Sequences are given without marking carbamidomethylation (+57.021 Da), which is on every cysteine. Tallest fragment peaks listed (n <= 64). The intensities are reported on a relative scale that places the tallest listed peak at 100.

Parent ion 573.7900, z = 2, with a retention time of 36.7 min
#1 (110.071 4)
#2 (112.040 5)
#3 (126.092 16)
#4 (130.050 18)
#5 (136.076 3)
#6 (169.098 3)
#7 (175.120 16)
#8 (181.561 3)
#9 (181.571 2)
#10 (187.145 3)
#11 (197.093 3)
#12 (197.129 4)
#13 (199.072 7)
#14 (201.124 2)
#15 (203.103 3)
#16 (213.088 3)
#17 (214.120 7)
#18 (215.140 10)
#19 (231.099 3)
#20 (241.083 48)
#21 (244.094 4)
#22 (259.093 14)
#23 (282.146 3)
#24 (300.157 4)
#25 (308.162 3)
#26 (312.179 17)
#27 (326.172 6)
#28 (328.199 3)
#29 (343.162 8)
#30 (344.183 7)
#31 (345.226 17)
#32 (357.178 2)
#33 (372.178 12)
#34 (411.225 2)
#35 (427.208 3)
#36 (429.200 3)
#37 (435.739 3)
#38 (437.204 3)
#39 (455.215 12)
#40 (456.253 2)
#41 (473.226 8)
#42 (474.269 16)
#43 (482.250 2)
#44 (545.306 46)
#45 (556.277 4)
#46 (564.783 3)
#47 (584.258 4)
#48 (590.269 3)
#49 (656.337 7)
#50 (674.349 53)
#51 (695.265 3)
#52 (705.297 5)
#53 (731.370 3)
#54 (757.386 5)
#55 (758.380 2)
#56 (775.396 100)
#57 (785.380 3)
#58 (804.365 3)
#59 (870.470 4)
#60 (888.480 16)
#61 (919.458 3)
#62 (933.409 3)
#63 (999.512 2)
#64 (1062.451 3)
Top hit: (ac)-SELTEAEK(ac)R
Est. probability: 99%
Modified residues: acetylation on the N-terminus and acetylation on K8
Chemical formula: C47H79N13O20
Calculated mass: 1145.5564 Da
Precursor mass error: +7.9 ppm
Bond coverage: 8 of 8
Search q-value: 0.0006
Source protein: Golgi to ER traffic protein 2 (GET2, P40056)
Residues: 2-10
Neutral mass: 1145.565 Da
Assignments: imm(K(ac)-NH3) 126.092, b1+ 130.050, y1+ 175.120, internal LT-CO 187.145, internal LT-H2O 197.129, internal LT 215.140, a2+ 231.099, b2-H2O+ 241.083, b2+ 259.093, internal EK(ac)-H2O 282.146, internal EK(ac) 300.157, y2-NH3+ 328.199, a3+ 344.183, y2+ 345.226, b3+ 372.178, y7-H2O++ 435.739, b4-H2O+ 455.215, y3-H2O+ 456.253, b4+ 473.226, y3+ 474.269, y4+ 545.306, prec-H2O++ 564.783, b5-H2O+ 584.258, y5-H2O+ 656.337, y5+ 674.349, y6-H2O+ 757.386, y6+ 775.396, y7-H2O+ 870.470, y7+ 888.480, y8-H2O+ 999.512

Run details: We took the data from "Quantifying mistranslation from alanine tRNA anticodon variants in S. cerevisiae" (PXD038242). The sample originates from Saccharomyces cerevisiae. The sample: material: cells; medium: medium lacking leucine and uracil. Digestion protease: trypsin. Acquisition details: instrument Orbitrap Eclipse, fragmentation HCD.